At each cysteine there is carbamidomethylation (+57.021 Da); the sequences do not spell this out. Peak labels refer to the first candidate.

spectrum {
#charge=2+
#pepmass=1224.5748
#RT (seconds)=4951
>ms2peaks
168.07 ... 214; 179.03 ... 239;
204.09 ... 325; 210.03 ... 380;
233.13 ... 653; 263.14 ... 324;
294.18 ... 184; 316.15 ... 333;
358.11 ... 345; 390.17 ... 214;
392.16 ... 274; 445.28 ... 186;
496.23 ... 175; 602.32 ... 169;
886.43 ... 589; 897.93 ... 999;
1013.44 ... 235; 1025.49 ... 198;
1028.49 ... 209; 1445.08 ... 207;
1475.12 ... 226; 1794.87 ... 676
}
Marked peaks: y2+ +FK (294.18), y8+ (1025.49), y15+ (1794.87), y15++ (897.93), b2+ +YV (263.14), internal-EPY (390.17), internal-MPY (392.16)
First choice: YVMPYPGQTEEKNEPYEVFK (weak, 60%)

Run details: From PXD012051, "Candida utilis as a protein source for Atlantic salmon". Biological source: Salmo salar. Conditions of this sample: material: blood plasma. Proteins were digested with trypsin. Spectrometer: Q Exactive.